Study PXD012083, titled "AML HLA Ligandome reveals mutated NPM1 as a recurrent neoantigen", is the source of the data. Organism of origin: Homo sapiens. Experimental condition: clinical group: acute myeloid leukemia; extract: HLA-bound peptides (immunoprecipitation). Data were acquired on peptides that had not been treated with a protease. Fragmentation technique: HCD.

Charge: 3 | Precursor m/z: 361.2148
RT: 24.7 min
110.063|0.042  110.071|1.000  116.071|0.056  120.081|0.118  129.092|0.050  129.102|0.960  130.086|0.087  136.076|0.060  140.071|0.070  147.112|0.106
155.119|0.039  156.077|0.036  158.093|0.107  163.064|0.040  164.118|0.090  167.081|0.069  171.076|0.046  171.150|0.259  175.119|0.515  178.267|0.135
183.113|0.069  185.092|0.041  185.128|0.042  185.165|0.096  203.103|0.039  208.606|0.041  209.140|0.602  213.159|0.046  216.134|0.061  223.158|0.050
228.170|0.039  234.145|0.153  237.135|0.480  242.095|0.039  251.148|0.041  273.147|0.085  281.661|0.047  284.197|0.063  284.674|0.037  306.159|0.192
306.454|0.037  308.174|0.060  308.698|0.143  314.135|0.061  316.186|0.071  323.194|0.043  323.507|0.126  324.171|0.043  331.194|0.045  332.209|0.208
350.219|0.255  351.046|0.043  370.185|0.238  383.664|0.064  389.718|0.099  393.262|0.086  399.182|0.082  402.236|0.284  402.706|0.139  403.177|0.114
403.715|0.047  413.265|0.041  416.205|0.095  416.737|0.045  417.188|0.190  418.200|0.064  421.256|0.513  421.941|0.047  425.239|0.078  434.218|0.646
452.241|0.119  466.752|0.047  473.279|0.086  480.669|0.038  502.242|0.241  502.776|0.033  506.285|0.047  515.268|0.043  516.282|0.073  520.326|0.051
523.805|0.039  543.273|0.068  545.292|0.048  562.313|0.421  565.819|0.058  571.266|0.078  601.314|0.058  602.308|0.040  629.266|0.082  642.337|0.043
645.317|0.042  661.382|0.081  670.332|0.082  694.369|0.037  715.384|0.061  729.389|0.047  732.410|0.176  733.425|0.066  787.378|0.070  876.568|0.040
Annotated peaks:
110.07 imm(H)
158.09 y(1)-NH3
175.12 y(1)
185.13 int(IA)
185.17 int(VI-CO)
209.14 a(2)
213.16 int(VI)
228.17 int(VK)
237.14 b(2)
273.15 y(4)-NH3²⁺
281.66 y(4)²⁺
284.20 int(VIA)
306.16 y(2)
331.19 y(5)²⁺
332.21 b(3)-H2O
350.22 b(3)
393.26 a(4)
416.21 y(3)-H2O
417.19 y(3)-NH3
421.26 b(4)
434.22 y(3)
520.33 b(5)
545.29 y(4)-NH3
562.31 y(4)
661.38 y(5)
Possible sequences:
- HVIAVKQMR (prob. 99%)
Mass error: -0.0 ppm | Matched intensity: 47% | Protein: Dual specificity mitogen-activated protein kinase kinase 7 (MAP2K7, O14733) | Residues: 144-152 | Protein's organism: Homo sapiens | Measured neutral mass: 1080.623 Da